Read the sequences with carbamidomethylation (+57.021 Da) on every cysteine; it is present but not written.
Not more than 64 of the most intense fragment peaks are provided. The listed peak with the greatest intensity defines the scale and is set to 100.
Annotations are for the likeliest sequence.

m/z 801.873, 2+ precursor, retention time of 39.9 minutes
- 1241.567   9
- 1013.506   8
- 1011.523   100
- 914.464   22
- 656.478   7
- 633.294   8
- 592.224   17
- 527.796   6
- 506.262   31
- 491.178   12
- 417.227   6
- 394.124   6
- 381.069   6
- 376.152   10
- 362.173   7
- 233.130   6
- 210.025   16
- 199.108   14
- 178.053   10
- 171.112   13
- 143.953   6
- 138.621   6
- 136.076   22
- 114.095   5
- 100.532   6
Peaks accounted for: 136.076 -> imm(Y), 171.112 -> a2, 199.108 -> b2, 362.173 -> b3, 376.152 -> internal-PYD, 394.124 -> internal-YDD, 417.227 -> y5, 491.178 -> internal-PYDD, 506.262 -> y11++, 592.224 -> b5, 633.294 -> y7, 914.464 -> y10, 1011.523 -> y11, 1241.567 -> y13
Possible identities:
1. TPYDDPPALSEGAGGR (confidence 0.90)
Mods: none | Molecular formula: C68H103N19O26 | Calculated monoisotopic mass: 1601.7322 Da | Backbone bonds with an ion: 6 of 15

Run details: Enzymatic digestion was performed using trypsin. Measured on Q Exactive (HCD).